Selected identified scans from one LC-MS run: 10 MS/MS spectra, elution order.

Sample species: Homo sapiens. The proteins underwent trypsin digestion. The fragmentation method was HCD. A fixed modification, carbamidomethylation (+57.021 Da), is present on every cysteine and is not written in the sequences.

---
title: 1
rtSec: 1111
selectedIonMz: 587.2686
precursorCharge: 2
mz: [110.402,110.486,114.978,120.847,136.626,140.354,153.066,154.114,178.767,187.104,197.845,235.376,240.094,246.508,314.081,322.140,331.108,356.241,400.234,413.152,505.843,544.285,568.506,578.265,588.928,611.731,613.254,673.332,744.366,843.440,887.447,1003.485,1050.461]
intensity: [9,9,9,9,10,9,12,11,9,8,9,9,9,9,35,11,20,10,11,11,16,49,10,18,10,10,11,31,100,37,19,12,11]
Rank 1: [Acetyl]-QCVAEGSPQR
Confidence: confident, 99%
Modified residues: acetylation on the N-terminus
Share of listed intensity explained: 58%
Backbone bonds with an ion: 6 of 9
Annotated peaks:
314.081 b2-17
331.108 b2
400.234 y3
413.152 b3-17
544.285 y5
578.265 precursor-18(2+)
673.332 y6
744.366 y7
843.440 y8
1003.485 y9

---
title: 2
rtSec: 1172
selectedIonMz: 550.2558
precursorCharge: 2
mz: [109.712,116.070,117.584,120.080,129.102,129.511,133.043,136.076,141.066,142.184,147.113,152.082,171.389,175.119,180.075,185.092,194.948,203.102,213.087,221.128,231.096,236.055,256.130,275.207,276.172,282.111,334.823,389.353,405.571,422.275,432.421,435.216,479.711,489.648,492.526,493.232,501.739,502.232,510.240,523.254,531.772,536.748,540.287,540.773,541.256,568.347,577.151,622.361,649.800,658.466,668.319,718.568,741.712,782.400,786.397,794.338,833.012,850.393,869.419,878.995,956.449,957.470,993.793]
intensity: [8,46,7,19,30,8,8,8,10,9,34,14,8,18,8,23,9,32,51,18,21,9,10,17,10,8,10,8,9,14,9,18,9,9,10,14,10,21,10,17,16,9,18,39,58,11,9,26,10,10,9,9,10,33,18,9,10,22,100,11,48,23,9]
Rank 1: [Acetyl]-TSSCAEFKK
Confidence: confident, 99%
Modified residues: acetylation on the N-terminus
Share of listed intensity explained: 50%
Backbone bonds with an ion: 7 of 8
Annotated peaks:
116.070 a1
120.080 Imm-F
129.102 y1-18
133.043 Imm-C(cam)
147.113 y1
203.102 a2
213.087 b2-18
231.096 b2
275.207 y2
276.172 int FK
422.275 y3
435.216 y7(2+)
541.256 precursor-18(2+)
622.361 y5
782.400 y6
869.419 y7
956.449 y8

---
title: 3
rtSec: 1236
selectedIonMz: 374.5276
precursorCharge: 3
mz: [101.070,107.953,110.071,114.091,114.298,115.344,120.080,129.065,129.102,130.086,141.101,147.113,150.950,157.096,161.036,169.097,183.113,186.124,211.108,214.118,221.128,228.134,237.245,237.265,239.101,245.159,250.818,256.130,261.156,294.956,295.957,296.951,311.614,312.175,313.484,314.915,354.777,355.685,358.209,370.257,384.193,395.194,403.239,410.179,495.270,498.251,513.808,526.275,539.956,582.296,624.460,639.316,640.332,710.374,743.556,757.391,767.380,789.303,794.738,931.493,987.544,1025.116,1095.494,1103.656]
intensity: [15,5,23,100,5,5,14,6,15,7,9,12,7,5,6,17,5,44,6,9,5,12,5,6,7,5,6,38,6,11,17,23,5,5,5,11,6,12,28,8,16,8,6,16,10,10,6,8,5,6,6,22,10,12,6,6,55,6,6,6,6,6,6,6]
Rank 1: [Acetyl]-VNVGAGSHPNK
Confidence: confident, 99%
Modified residues: acetylation on the N-terminus
Share of listed intensity explained: 58%
Backbone bonds with an ion: 9 of 10
Annotated peaks:
101.070 int GA-28
110.071 Imm-H
114.091 a1
129.065 int GA
129.102 y1-18
130.086 y1-17
147.113 y1
157.096 int VG
186.124 int NV-28
214.118 int NV
228.134 a2
239.101 b2-17
256.130 b2
261.156 y2
355.685 y7(2+)
358.209 y3
384.193 y8(2+)
395.194 b4-17
495.270 y4
582.296 y5
639.316 y6
767.380 y8

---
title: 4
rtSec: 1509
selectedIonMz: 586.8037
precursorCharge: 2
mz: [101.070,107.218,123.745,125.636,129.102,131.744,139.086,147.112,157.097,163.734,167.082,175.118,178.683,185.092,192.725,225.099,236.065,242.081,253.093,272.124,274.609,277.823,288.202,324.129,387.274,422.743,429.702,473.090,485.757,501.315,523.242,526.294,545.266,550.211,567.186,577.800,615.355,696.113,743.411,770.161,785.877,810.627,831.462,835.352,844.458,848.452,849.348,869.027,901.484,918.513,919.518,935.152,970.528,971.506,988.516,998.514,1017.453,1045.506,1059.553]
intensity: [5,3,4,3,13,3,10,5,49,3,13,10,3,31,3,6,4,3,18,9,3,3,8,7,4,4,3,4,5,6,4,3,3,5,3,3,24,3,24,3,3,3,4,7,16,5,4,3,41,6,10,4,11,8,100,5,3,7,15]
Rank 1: [Acetyl]-AASGTQNNVLR
Confidence: confident, 99%
Modified residues: acetylation on the N-terminus
Share of listed intensity explained: 63%
Backbone bonds with an ion: 10 of 10
Annotated peaks:
101.070 Imm-Q
157.097 a2
167.082 b2-18
175.118 y1
185.092 b2
272.124 b3
288.202 y2
387.274 y3
485.757 y9-18(2+)
501.315 y4
577.800 precursor-18(2+)
615.355 y5
743.411 y6
844.458 y7
901.484 y8
988.516 y9
1059.553 y10

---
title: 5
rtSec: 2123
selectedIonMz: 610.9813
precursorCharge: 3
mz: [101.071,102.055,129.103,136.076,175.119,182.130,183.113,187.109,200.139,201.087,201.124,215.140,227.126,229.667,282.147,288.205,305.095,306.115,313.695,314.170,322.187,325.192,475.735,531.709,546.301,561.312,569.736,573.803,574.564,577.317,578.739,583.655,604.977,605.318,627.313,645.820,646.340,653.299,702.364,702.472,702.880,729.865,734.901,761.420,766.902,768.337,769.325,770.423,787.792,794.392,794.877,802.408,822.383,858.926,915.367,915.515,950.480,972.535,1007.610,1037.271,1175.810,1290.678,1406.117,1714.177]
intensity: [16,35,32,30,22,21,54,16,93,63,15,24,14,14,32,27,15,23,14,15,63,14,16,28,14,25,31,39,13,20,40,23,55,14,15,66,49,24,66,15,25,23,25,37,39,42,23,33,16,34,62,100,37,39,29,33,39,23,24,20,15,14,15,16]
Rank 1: QVAELGSPVKM[Oxidation]EEEIR
Confidence: probable, 90%
Modified residues: oxidation on M11
Share of listed intensity explained: 30%
Backbone bonds with an ion: 7 of 15
Annotated peaks:
101.071 a1
102.055 Imm-E
175.119 y1
200.139 a2
282.147 b3-17
288.205 y2
314.170 int AEL
475.735 y7(2+)
573.803 y9(2+)
604.977 precursor-18(3+)
645.820 y11(2+)
702.364 y12(2+)
802.408 y14(2+)

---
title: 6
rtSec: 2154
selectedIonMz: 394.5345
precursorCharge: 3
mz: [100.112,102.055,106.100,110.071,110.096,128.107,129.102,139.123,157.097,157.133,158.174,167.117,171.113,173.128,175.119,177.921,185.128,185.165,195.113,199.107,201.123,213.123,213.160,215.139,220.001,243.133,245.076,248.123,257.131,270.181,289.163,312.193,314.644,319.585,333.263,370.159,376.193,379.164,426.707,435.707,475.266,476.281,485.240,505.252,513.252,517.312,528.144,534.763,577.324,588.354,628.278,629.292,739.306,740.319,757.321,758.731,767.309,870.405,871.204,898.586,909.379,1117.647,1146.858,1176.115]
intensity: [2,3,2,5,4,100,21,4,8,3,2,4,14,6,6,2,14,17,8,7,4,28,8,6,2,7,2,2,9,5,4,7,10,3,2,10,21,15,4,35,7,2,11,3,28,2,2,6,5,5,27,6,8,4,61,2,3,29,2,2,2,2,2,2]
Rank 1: [Acetyl]-LGVIEDHSNR
Confidence: confident, 99%
Modified residues: acetylation on the N-terminus
Share of listed intensity explained: 81%
Backbone bonds with an ion: 8 of 9
Annotated peaks:
102.055 Imm-E
110.071 Imm-H
128.107 a1
129.102 int GV-28
157.097 int GV
175.119 y1
185.128 a2
185.165 int VI-28
195.113 b2-18
213.123 b2
213.160 int VI
215.139 int IE-28
243.133 int IE
245.076 int ED
248.123 y4-18(2+)
257.131 y4(2+)
270.181 int GVI
289.163 y2
312.193 b3
314.644 y5(2+)
370.159 y6-18(2+)
376.193 y3
379.164 y6(2+)
435.707 y7(2+)
485.240 y8(2+)
513.252 y4
628.278 y5
739.306 y6-18
757.321 y6
870.405 y7

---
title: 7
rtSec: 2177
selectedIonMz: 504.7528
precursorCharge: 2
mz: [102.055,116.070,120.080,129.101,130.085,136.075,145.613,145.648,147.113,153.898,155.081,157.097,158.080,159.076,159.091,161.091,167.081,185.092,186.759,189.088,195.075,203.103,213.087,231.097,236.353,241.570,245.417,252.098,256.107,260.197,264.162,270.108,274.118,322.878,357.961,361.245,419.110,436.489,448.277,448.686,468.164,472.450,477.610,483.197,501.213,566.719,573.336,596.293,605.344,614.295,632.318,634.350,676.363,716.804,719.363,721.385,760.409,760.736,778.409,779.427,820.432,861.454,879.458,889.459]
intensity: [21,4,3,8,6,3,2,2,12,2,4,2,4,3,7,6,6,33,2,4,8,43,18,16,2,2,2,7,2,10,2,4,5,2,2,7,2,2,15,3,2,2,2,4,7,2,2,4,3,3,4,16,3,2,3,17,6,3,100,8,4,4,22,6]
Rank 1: [Acetyl]-STGSWSTLK
Confidence: confident, 99%
Modified residues: acetylation on the N-terminus
Share of listed intensity explained: 66%
Backbone bonds with an ion: 8 of 8
Annotated peaks:
102.055 a1
129.101 y1-18
130.085 y1-17
147.113 y1
159.076 int TG
159.091 Imm-W
161.091 int ST-28
189.088 int ST
203.103 a2
213.087 b2-18
231.097 b2
256.107 int SW-18
260.197 y2
270.108 b3-18
274.118 int SW
361.245 y3
448.277 y4
634.350 y5
721.385 y6
778.409 y7
861.454 y8-18
879.458 y8

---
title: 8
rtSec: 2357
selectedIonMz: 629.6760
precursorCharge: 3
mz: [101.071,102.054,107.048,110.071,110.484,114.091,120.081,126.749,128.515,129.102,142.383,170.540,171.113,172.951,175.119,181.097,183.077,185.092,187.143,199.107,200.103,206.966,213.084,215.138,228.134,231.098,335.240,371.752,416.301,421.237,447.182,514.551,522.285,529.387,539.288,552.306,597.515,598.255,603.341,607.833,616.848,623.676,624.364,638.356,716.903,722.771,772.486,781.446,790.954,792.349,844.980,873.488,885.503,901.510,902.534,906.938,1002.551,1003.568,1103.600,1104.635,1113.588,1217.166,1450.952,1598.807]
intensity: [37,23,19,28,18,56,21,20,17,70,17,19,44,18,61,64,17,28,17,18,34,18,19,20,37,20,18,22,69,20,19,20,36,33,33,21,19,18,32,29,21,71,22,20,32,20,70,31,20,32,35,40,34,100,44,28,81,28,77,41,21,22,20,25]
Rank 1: [Acetyl]-VGKETVQTTEDQILKR
Confidence: confident, 99%
Modified residues: acetylation on the N-terminus
Share of listed intensity explained: 42%
Backbone bonds with an ion: 8 of 15
Annotated peaks:
101.071 Imm-Q
102.054 Imm-E
114.091 a1
171.113 a2
175.119 y1
181.097 b2-18
199.107 b2
416.301 y3
529.387 y4
539.288 b5-18
552.306 y9(2+)
607.833 y10-17(2+)
623.676 precursor-18(3+)
638.356 b6-18
873.488 y15(2+)
901.510 y7
1002.551 y8
1103.600 y9

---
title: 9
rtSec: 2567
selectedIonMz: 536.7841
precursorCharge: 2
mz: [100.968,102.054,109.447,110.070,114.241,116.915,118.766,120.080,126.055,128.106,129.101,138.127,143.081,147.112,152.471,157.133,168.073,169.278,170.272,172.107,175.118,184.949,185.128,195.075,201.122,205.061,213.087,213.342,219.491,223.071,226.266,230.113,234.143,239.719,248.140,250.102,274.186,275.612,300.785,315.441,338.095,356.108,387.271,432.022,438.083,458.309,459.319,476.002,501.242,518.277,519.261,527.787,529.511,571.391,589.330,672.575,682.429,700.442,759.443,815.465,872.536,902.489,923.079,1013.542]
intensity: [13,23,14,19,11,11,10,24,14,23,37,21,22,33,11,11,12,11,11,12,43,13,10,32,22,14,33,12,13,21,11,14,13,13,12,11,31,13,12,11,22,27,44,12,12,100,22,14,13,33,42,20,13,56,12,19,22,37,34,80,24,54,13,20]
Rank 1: [Acetyl]-QSDELALVR
Confidence: confident, 99%
Modified residues: acetylation on the N-terminus
Share of listed intensity explained: 40%
Backbone bonds with an ion: 8 of 8
Annotated peaks:
102.054 Imm-E
143.081 a1
175.118 y1
230.113 a2
274.186 y2
356.108 b3-17
387.271 y3
458.309 y4
527.787 precursor-18(2+)
571.391 y5
682.429 y6-18
700.442 y6
815.465 y7
902.489 y8

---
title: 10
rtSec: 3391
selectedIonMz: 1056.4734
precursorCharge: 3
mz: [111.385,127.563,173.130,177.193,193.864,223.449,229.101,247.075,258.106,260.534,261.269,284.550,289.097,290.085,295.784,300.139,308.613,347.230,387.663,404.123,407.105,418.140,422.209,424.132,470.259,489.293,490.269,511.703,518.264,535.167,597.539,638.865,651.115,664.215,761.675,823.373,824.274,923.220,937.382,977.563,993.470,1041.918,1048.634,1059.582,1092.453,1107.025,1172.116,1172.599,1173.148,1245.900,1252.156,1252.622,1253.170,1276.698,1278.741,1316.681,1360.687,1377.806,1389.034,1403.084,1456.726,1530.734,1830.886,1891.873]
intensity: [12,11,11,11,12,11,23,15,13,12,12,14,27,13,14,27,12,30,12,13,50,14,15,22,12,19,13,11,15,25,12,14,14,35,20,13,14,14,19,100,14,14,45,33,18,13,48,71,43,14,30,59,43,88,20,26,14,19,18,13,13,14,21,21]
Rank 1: MDCQECPEGYRVTYTPMAPGSYLISIK picked at isotope +1
Confidence: probable, 85%
Modified residues: only the fixed ones
Share of listed intensity explained: 33%
Backbone bonds with an ion: 8 of 26
Annotated peaks:
247.075 b2
300.139 int PMA
347.230 y3
404.123 int DCQ
407.105 b3
418.140 int CQE
489.293 y9(2+)
518.264 int PGSYL
535.167 b4
638.865 y12(2+)
664.215 b5
977.563 y9
1172.116 y21(2+)
1276.698 y12